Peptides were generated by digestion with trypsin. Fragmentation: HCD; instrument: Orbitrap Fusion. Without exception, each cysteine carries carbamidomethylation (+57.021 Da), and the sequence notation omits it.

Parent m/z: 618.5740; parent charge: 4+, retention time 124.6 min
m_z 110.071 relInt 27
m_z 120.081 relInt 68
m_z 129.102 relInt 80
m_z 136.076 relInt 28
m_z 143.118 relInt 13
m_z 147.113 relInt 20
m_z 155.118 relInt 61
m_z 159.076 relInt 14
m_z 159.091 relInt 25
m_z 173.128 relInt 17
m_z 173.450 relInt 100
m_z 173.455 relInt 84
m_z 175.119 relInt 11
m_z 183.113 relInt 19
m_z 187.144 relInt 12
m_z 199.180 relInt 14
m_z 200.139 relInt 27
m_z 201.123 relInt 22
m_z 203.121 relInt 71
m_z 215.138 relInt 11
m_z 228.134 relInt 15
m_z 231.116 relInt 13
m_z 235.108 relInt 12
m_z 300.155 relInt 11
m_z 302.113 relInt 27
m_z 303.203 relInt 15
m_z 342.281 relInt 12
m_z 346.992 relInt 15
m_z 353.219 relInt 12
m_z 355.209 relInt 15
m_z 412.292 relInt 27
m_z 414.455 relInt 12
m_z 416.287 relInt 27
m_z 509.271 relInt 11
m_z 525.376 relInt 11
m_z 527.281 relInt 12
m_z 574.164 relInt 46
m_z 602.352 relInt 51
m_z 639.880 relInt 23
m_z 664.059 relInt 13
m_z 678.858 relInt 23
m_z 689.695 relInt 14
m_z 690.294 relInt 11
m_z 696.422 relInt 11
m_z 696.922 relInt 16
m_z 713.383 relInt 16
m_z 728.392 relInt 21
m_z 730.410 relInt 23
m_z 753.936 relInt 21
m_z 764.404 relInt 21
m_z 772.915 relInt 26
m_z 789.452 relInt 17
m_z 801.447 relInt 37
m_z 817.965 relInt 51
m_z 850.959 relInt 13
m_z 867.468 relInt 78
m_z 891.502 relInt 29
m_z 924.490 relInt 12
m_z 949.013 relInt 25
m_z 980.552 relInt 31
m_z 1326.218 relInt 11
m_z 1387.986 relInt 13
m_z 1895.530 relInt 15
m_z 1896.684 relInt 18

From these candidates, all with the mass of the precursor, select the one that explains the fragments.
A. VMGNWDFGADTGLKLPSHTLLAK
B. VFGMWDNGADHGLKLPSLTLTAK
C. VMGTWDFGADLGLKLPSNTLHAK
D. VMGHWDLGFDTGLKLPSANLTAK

Option: C; peptide: VMGTWDFGADLGLKLPSNTLHAK. Number of matched b and y ions: 2 for A, 1 for B, 13 for C and 3 for D.

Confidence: 0.99
Peak labels: 110.07: H immonium, 120.08: F immonium, 129.10: y(1)-H2O, 147.11: y(1), 159.09: W immonium, 200.14: y(2)-H2O, 201.12: y(2)-NH3, 203.12: a(2), 231.12: b(2), 300.16: internal-ADL, 355.21: y(3), 412.29: internal-LGLK, 639.88: y(12)++, 690.29: b(6), 696.42: y(13)++, 696.92: y(13)++ isotope, 753.94: y(14)++, 789.45: y(15)++, 817.97: y(16)++, 867.47: y(8), 891.50: y(17)++, 949.01: y(18)++, 980.55: y(9)
Probable co-eluting peptide: QVGLEVFVVHHEVAQAQGEIGVK [z=4] - 228.13: b(2), 303.20: y(3), 416.29: y(4), 527.28: b(5), 602.35: y(6), 730.41: y(7), 801.45: y(8)